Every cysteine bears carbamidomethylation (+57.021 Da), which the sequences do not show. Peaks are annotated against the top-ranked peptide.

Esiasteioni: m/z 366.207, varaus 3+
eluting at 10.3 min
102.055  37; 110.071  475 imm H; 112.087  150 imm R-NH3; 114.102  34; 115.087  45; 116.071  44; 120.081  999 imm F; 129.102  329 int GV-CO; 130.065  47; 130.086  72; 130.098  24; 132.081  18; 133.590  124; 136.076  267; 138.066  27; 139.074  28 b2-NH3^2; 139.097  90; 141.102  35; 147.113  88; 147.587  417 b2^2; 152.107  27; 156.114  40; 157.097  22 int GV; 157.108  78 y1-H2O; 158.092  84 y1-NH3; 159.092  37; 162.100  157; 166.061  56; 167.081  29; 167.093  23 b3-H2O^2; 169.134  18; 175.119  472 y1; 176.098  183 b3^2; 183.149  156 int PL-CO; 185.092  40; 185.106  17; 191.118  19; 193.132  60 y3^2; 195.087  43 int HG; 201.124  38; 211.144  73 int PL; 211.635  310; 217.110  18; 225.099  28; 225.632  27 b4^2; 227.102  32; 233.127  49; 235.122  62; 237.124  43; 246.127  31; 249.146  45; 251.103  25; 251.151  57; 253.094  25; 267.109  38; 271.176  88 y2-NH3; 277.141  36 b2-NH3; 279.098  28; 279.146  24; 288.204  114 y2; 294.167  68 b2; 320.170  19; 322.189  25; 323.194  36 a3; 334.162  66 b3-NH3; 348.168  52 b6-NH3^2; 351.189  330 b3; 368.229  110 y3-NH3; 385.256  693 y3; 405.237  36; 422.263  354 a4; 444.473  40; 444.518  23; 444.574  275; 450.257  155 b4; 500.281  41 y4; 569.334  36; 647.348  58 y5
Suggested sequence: RHGVFDPLR (prob. 99%)
Formula: C49H77N17O12
Explained intensity: 68%
Bonds covered: 7 of 8
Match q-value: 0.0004
Measured neutral mass: 1095.599 Da
Order taken from the database: R1-H2

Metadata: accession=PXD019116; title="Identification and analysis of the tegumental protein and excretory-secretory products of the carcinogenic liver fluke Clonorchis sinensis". The study covers Rattus norvegicus and Clonorchis sinensis. The sample: time: adult stage. The sample was digested using trypsin. Data acquired on LTQ Orbitrap Elite.